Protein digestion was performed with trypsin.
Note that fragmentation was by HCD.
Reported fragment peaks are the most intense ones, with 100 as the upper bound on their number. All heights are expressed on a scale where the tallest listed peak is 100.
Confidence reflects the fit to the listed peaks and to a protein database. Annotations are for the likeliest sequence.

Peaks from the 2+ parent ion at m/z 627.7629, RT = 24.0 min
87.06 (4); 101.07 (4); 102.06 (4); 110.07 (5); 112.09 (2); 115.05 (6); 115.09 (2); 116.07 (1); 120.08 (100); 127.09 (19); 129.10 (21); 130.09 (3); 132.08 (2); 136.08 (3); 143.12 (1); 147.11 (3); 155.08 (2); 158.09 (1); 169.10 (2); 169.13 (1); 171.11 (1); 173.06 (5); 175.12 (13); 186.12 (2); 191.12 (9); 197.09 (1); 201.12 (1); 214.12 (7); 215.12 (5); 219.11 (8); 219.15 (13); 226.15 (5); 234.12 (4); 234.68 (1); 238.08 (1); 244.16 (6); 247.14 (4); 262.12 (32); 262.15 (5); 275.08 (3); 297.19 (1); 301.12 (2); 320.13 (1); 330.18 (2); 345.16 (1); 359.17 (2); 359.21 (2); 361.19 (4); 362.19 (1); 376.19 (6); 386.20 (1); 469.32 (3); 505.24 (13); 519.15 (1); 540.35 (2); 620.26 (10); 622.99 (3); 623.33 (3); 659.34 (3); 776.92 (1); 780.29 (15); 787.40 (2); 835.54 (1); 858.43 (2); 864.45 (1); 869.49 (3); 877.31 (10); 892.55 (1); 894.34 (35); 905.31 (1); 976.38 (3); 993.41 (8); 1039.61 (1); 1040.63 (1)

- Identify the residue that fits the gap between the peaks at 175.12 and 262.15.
  Observed difference: 87.03. Matching residue: serine (S). Residue mass: 87.03.

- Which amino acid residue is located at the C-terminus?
  Arginine, symbol R.

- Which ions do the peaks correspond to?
  87.06 is a1; 102.06 is immonium E; 112.09 is immonium R-NH3; 115.05 is b1; 120.08 is immonium F; 158.09 is y1-NH3; 175.12 is y1; 186.12 is int VN-CO; 214.12 is int VN; 219.15 is int FV-CO; 234.12 is a2; 247.14 is int FV; 262.12 is b2; 262.15 is y2; 275.08 is int NC[Carbamidomethyl]; 359.17 is y3-NH3; 361.19 is b3; 376.19 is y3; 505.24 is y4; 519.15 is int NC[Carbamidomethyl]DE; 620.26 is y5; 780.29 is y6; 877.31 is y7-NH3; 894.34 is y7; 976.38 is y8-NH3; 993.41 is y8

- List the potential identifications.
  [Carbamyl]-AFVNC[Carbamidomethyl]DENSR
Assignment confidence: 0.99
Alternatives: -

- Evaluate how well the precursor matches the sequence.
  Compared with the calculated m/z (627.7620), the error amounts to +1.4 ppm.

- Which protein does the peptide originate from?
  Polymeric immunoglobulin receptor (PIGR, P01833), residues 516 to 525.

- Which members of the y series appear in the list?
  y1, y2, y3, y4, y5, y6, y7 and y8.

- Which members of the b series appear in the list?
  b1, b2 and b3.